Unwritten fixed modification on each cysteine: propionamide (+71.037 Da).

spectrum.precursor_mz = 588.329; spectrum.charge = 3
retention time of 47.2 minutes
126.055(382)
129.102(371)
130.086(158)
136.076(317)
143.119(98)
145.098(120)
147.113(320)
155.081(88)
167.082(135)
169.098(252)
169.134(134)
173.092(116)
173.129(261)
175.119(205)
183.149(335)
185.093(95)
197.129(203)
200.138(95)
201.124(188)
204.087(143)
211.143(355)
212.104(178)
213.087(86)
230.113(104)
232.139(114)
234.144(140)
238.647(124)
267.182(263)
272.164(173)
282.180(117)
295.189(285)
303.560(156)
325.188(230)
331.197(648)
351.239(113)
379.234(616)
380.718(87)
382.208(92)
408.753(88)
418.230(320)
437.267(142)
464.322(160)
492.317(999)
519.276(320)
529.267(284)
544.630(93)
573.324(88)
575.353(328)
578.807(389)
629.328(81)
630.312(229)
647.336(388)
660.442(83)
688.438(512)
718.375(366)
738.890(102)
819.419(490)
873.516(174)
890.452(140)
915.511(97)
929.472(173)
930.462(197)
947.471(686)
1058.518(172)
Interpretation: IPPALPVQGATAQTSPSK
Certainty: 0.98
Other candidates: n/a
Molecular formula: C78H131N21O25 | Calculated mass: 1761.9625 Da | Matched intensity: 76% | From protein: Protein deacetylase HDAC6 (HDAC6, A0A3Q1MFK1) | Location: 1038-1055 | Species: Bos taurus | Measured neutral mass: 1761.965 Da
What each peak is: 492.32 [b(5)+], 947.47 [y(10)+], 331.20 [y(3)+], 379.23 [b(4)+], 688.44 [b(7)+], 819.42 [y(8)+], 578.81 [y(12)-H2O++], 647.34 [y(6)+], 129.10 [y(1)-H2O+], 718.38 [y(7)+], 211.14 [b(2)+], 183.15 [a(2)+], 575.35 [internal PPALPV], 147.11 [y(1)+], 418.23 [y(4)+], 519.28 [y(5)+], 529.27 [y(11)-H2O++], 169.10 [internal PA], 325.19 [internal PVQ], 630.31 [y(6)-NH3+], 197.13 [internal PV], 930.46 [y(10)-NH3+], 212.10 [internal QT-H2O], 873.52 [b(9)+], 929.47 [y(10)-H2O+], 1058.52 [y(11)-NH3+], 464.32 [a(5)+], 130.09 [y(1)-NH3+], 890.45 [y(9)+], 234.14 [y(2)+], 167.08 [internal SP-H2O], 169.13 [internal PV-CO], 145.10 [internal AT-CO], 282.18 [internal PAL], 173.09 [internal AT], 351.24 [a(4)+], 230.11 [internal QT], 185.09 [internal SP], 382.21 [internal PVQG], 155.08 [internal AT-H2O], 660.44 [a(7)+], 629.33 [y(6)-H2O+]

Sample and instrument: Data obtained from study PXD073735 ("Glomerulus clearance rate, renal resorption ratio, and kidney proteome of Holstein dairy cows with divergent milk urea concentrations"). Derived from Bos taurus. Sample details: strain: German Holstein; material: kidney cortex and medulla; medium: total mixed ration, 15% crude protein. Proteolysis: trypsin. Tandem mass spectra were obtained on Q Exactive HF.